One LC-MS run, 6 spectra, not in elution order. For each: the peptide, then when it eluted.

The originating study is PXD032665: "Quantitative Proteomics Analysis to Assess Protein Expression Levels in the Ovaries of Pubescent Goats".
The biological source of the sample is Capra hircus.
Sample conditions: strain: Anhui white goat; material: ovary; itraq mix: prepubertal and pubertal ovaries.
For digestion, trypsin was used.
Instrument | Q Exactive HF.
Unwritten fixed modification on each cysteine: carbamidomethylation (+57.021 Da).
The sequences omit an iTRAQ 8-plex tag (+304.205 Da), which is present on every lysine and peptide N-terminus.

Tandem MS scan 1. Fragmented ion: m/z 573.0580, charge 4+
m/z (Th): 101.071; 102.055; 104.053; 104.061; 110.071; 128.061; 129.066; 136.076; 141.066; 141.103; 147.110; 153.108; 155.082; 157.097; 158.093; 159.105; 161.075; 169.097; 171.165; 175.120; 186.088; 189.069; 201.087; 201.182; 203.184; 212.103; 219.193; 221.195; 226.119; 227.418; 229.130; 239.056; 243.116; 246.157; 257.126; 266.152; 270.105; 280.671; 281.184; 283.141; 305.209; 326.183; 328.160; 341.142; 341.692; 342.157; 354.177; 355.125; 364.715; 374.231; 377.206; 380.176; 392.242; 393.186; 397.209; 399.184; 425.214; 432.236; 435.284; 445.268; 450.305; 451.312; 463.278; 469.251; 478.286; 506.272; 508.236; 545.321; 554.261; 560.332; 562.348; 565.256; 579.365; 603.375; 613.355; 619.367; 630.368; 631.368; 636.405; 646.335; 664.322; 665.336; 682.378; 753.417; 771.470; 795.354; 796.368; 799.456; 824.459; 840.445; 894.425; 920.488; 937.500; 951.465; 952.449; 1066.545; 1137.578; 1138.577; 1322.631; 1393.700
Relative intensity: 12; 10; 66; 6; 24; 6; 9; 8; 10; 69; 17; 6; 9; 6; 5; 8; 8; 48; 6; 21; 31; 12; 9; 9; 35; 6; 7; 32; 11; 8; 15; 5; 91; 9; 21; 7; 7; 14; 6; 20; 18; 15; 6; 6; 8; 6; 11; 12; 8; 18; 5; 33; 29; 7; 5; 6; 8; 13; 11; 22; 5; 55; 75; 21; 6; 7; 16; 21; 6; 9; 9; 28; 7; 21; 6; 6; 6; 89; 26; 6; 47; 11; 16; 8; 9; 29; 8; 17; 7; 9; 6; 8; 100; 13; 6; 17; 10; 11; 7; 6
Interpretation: SAPAPAPAGGAAEPSAHLWAR
Probability: 0.99
Other contenders: none
Marked peaks: 102.055 -> imm. E, 110.071 -> imm. H, 158.093 -> y_1-NH3, 175.120 -> y_1, 186.088 -> internal-AGG, 226.119 -> internal-PAG, 229.130 -> y_2-NH3, 246.157 -> y_2, 257.126 -> internal-AGGA, 266.152 -> internal-PAP, 283.141 -> internal-PAGG, 341.692 -> y_5^2, 354.177 -> internal-PAGGA, 377.206 -> y_6^2, 392.242 -> b_1, 393.186 -> internal-PSAH, 425.214 -> internal-PAGGAA, 432.236 -> y_3, 435.284 -> a_2, 445.268 -> b_2-H2O, 463.278 -> b_2, 469.251 -> y_8^2, 506.272 -> internal-PSAHL, 545.321 -> y_4, 560.332 -> b_3, 603.375 -> a_4, 613.355 -> b_4-H2O, 631.368 -> b_4, 682.378 -> y_5, 753.417 -> y_6, 771.470 -> a_6, 799.456 -> b_6, 840.445 -> y_7, 920.488 -> y_8-NH3, 937.500 -> y_8, 1066.545 -> y_9, 1137.578 -> y_10, 1138.577 -> y_10 iso1, 1393.700 -> y_14
Eluted at 35.5 min

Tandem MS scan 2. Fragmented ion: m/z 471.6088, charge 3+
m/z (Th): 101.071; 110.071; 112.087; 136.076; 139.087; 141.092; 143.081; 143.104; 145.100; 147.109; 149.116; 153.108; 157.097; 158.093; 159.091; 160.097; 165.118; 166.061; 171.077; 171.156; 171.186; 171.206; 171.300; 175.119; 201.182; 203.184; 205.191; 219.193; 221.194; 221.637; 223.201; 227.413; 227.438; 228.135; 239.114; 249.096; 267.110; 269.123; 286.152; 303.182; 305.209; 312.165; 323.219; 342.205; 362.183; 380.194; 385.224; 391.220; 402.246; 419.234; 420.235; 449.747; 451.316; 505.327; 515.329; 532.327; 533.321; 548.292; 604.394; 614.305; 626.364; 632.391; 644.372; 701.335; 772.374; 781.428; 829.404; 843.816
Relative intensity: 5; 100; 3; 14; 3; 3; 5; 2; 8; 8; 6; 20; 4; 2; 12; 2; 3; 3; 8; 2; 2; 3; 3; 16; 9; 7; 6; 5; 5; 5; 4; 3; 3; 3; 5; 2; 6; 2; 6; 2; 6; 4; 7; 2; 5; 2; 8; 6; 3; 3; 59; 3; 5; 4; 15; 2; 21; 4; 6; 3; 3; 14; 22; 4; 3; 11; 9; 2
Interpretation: DLVHELVQR
Probability: 0.99
Other contenders: none
Marked peaks: 101.071 -> imm. Q, 110.071 -> imm. H, 112.087 -> imm. R-NH3, 158.093 -> y_1-NH3, 175.119 -> y_1, 228.135 -> internal-VQ, 239.114 -> internal-HE-CO, 249.096 -> internal-HE-H2O, 267.110 -> internal-HE, 286.152 -> y_2-NH3, 303.182 -> y_2, 342.205 -> internal-ELV, 362.183 -> internal-HEL-H2O, 380.194 -> internal-HEL, 385.224 -> b_4^2, 391.220 -> y_6^2, 402.246 -> y_3, 420.235 -> b_1, 449.747 -> b_5^2, 505.327 -> a_2, 515.329 -> y_4, 533.321 -> b_2, 604.394 -> a_3, 626.364 -> y_5-H2O, 632.391 -> b_3, 644.372 -> y_5, 781.428 -> y_6
Eluted at 39.0 min

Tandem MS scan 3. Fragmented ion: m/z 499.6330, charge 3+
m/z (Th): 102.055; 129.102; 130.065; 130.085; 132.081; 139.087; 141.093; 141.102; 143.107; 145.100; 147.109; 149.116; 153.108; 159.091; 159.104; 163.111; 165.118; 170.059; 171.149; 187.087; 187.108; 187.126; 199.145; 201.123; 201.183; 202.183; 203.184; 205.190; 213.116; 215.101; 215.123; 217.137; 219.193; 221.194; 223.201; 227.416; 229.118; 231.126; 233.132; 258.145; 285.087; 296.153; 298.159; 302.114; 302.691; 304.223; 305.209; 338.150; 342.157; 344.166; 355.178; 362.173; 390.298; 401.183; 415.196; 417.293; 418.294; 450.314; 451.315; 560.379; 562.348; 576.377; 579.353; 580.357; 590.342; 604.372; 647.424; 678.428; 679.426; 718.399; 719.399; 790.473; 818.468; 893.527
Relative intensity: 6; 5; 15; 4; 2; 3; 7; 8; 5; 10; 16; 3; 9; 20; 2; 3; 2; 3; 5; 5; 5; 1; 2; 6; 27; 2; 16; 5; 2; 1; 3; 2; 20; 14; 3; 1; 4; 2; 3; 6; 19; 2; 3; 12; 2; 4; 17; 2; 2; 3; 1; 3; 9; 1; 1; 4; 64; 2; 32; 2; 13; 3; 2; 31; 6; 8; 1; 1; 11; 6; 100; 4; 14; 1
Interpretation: IWDVVEK
Probability: 0.99
Other contenders: none
Marked peaks: 102.055 -> imm. E, 159.091 -> imm. W, 171.149 -> internal-VV-CO, 187.108 -> internal-DV-CO, 199.145 -> internal-VV, 201.123 -> internal-VE-CO, 215.101 -> internal-DV, 229.118 -> internal-VE, 302.114 -> internal-WD, 305.209 -> tag ion, 390.298 -> a_1, 401.183 -> internal-WDV, 418.294 -> b_1, 451.315 -> y_1, 562.348 -> y_2-H2O, 576.377 -> a_2, 580.357 -> y_2, 604.372 -> b_2, 679.426 -> y_3, 719.399 -> b_3, 790.473 -> a_4, 818.468 -> b_4, 893.527 -> y_5
Eluted at 49.1 min

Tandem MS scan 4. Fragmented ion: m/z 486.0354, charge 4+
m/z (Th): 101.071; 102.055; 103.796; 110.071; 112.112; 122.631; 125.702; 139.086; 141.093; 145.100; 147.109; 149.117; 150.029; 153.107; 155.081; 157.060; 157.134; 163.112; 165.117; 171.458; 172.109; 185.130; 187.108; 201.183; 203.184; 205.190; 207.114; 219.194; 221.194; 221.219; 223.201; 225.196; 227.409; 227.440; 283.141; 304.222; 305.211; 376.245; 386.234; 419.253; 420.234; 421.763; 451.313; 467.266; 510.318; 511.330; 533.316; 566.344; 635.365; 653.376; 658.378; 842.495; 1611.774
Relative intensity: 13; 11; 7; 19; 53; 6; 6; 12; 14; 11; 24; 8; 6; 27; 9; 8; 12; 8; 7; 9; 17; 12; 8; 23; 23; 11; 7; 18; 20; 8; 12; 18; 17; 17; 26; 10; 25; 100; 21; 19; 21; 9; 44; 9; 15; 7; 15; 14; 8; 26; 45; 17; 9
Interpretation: APGQLALFSVSDK
Probability: 0.99
Other contenders: none
Marked peaks: 101.071 -> imm. Q, 305.211 -> tag ion, 376.245 -> b_1, 420.234 -> y_5^2, 451.313 -> y_1, 566.344 -> y_2, 635.365 -> y_3-H2O, 653.376 -> y_3, 658.378 -> b_4, 842.495 -> b_6
Eluted at 48.1 min

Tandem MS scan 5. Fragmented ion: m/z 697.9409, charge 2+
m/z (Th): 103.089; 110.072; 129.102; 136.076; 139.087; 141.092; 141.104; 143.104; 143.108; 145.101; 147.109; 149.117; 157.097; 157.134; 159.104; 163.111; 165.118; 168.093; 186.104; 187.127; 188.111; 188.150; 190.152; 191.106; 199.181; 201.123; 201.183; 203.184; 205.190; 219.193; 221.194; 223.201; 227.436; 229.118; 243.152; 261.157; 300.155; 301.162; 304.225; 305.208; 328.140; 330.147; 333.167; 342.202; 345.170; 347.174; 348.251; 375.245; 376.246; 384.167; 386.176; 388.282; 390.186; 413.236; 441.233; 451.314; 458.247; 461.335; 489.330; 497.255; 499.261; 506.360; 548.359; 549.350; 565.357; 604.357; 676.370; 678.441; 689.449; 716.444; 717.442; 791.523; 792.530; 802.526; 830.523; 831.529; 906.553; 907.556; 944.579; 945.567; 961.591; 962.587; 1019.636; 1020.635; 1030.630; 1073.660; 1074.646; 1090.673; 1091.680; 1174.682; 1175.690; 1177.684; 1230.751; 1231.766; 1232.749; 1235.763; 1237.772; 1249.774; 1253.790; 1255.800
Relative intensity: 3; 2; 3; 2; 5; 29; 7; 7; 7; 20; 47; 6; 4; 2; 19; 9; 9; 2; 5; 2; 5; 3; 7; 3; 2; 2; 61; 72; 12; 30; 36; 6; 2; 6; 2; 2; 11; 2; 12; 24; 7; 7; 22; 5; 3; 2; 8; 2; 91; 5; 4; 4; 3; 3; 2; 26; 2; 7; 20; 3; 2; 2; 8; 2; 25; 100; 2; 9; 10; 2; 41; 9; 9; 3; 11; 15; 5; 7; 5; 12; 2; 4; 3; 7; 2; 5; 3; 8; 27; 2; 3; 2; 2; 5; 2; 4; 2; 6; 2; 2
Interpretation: ALDLINK
Probability: 0.99
Other contenders: none
Marked peaks: 305.208 -> tag ion, 342.202 -> internal-LDL, 348.251 -> a_1, 376.246 -> b_1, 451.314 -> y_1, 461.335 -> a_2, 489.330 -> b_2, 565.357 -> y_2, 604.357 -> b_3, 678.441 -> y_3, 689.449 -> a_4, 717.442 -> b_4, 791.523 -> y_4, 802.526 -> a_5, 830.523 -> b_5, 906.553 -> y_5, 1019.636 -> y_6
Eluted at 43.0 min

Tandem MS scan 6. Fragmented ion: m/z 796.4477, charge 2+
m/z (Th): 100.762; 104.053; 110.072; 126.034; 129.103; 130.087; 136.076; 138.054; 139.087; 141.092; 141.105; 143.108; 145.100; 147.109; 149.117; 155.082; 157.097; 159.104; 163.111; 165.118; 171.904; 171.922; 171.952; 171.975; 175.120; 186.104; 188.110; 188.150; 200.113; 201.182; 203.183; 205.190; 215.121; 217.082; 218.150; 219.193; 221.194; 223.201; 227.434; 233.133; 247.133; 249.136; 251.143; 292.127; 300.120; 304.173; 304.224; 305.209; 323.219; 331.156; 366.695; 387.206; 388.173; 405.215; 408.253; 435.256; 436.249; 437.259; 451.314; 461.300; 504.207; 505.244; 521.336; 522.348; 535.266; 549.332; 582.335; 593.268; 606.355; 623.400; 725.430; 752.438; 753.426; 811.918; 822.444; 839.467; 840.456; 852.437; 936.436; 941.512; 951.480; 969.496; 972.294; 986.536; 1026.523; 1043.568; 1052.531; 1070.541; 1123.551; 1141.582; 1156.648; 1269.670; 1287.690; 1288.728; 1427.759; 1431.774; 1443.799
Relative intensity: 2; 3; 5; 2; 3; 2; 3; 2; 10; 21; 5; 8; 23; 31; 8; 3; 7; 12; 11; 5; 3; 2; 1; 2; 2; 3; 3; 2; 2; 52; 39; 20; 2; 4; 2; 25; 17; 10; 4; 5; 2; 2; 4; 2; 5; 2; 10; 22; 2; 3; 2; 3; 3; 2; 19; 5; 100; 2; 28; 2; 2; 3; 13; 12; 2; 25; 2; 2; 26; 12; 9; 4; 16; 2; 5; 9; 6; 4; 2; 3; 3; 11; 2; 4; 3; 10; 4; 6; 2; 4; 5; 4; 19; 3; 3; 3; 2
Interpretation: MIGFSETAK
Probability: 0.99
Other contenders: none
Marked peaks: 104.053 -> imm. M, 292.127 -> internal-GFS, 305.209 -> tag ion, 408.253 -> a_1, 436.249 -> b_1, 451.314 -> y_1, 521.336 -> a_2, 522.348 -> y_2, 549.332 -> b_2, 606.355 -> b_3, 623.400 -> y_3, 725.430 -> a_4, 752.438 -> y_4, 753.426 -> b_4, 822.444 -> b_5-H2O, 839.467 -> y_5, 840.456 -> b_5, 951.480 -> b_6-H2O, 969.496 -> b_6, 986.536 -> y_6, 1026.523 -> y_7-NH3, 1043.568 -> y_7, 1052.531 -> b_7-H2O, 1070.541 -> b_7, 1123.551 -> b_8-H2O, 1141.582 -> b_8, 1156.648 -> y_8
Eluted at 39.6 min